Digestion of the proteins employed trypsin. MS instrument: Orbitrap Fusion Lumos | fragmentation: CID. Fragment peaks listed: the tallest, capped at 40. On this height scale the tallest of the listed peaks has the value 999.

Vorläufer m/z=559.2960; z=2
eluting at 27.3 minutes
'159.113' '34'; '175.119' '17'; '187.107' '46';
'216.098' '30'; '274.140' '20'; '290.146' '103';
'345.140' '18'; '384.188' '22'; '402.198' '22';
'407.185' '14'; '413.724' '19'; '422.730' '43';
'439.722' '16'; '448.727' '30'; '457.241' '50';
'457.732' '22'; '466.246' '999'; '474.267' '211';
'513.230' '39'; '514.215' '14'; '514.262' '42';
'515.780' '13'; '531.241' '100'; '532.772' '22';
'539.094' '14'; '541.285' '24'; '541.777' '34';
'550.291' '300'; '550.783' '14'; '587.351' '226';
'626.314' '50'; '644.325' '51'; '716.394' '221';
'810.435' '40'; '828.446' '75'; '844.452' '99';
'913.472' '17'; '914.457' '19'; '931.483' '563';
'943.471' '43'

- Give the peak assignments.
  175.119  y1
290.146  y2
474.267  y3
587.351  y4
716.394  y5
844.452  y6
422.730  y6 2+
931.483  y7
466.246  y7 2+
515.780  y8 2+
187.107  b2
274.140  b3
402.198  b4
531.241  b5
644.325  b6
828.446  b7
943.471  b8
457.241  y3-NH3
413.724  y6-H2O 2+
913.472  y7-H2O
914.457  y7-NH3
457.732  y7-NH3 2+
384.188  b4-H2O
513.230  b5-H2O
514.215  b5-NH3
626.314  b6-H2O
810.435  b7-H2O
159.113  a2
550.291  parent-H2O 2+
550.783  parent-NH3 2+
216.098  int. SQ
345.140  int. SQE

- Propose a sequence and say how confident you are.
  SVSQELK(prop)DR (90%)

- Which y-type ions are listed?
  y1, y2, y3, y4, y5, y6, y7 and y8.

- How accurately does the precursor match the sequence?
  The computed m/z is 559.2960; the error is therefore 0.0 ppm.

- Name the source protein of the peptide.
  Small ribosomal subunit protein eS6 (rps6e, A0A060HTL8, Nitrososphaera viennensis), residues 15 to 23.